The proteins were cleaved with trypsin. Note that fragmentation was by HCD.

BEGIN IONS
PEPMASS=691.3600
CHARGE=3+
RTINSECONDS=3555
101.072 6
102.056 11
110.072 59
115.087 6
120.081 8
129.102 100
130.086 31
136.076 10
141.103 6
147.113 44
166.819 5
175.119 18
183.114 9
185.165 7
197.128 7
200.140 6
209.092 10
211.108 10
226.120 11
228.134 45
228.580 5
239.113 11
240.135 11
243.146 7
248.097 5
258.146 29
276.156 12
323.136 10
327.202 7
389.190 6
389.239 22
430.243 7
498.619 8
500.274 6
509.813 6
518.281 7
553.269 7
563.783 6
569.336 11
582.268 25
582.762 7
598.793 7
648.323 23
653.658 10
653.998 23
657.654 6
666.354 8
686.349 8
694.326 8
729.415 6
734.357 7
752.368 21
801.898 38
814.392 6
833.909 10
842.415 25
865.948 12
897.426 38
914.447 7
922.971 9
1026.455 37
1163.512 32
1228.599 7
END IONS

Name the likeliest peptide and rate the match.
INNKVVQLHEYSEELEK
Match probability: 0.99

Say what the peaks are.
* 101.07 = Q immonium
* 102.06 = E immonium
* 110.07 = H immonium
* 129.10 = y1-H2O
* 130.09 = y1-NH3
* 136.08 = Y immonium
* 147.11 = y1
* 200.14 = a2
* 211.11 = b2-NH3
* 228.13 = b2
* 243.15 = internal NK
* 258.15 = y2-H2O
* 276.16 = y2
* 327.20 = internal VVQ
* 389.24 = y3
* 500.27 = y4-H2O
* 518.28 = y4
* 569.34 = b5
* 582.27 = y9++
* 694.33 = y11-NH3++
* 734.36 = y6
* 752.37 = y12++
* 801.90 = y13++
* 833.91 = b14-NH3++
* 842.42 = b14++
* 865.95 = y14++
* 897.43 = y7
* 914.45 = y15-NH3++
* 922.97 = y15++
* 1026.46 = y8
* 1163.51 = y9